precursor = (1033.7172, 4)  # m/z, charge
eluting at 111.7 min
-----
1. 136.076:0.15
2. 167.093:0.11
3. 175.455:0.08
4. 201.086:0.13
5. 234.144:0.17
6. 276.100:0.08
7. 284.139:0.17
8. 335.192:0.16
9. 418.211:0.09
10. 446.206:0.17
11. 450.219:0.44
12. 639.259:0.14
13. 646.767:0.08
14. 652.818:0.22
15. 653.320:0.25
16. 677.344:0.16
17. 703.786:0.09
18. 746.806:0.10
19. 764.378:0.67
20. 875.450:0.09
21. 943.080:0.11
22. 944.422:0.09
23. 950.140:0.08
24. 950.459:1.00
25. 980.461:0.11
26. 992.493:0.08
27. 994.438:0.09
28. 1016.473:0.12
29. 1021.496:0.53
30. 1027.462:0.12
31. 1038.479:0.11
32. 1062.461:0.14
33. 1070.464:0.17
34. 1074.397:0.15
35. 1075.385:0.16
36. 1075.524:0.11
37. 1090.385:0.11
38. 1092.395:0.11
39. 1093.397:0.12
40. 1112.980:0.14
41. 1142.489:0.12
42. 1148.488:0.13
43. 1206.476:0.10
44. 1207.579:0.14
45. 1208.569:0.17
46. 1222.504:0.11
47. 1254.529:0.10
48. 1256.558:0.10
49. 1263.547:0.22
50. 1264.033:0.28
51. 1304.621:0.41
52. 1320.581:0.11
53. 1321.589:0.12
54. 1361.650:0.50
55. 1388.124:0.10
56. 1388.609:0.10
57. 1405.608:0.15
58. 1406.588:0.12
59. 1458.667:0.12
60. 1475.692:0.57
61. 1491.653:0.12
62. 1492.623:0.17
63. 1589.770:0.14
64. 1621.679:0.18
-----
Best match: no reliable match
Neutral mass: 4130.840 Da

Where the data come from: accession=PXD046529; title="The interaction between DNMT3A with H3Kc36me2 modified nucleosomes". Species of origin: Homo sapiens. Sample details: material: recombinant DNMT3A1 (1-427) in complex with H3Kc36me2 nucleosomes; treatment: EDC/sulfo-NHS cross-linking; extract: gel bands above DNMT3A1 1-427, tryptic digest. The digesting enzyme was trypsin. Instrument = Orbitrap Fusion Lumos.